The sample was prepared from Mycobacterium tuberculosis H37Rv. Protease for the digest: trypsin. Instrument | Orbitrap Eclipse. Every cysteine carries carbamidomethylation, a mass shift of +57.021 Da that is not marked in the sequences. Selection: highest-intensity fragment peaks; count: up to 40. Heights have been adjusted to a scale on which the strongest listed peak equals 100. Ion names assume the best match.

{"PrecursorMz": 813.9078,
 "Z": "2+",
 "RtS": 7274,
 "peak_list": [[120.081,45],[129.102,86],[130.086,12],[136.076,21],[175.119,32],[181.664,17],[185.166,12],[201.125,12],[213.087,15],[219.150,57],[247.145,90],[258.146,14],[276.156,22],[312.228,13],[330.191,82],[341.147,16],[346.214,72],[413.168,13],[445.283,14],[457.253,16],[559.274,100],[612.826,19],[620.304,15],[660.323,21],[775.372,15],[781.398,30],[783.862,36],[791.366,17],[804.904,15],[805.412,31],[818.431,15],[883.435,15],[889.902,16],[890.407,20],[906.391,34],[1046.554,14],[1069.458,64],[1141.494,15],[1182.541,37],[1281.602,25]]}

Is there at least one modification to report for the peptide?
No modifications to list.

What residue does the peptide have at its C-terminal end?
K, lysine.

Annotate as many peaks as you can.
imm F 120.08, y1-18 129.10, y1-17 130.09, imm Y 136.08, a2 219.15, b2 247.15, y2-18 258.15, y2 276.16, internal VVL 312.23, b3 346.21, internal PADE 413.17, b4 445.28, y5 559.27, y6 660.32, y7 791.37, p-18^2 804.90, y8 906.39, y9 1069.46, y10 1182.54, y11 1281.60

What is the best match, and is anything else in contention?
VFVVLYDMTPADEK
Confidence in the match: secure, 99%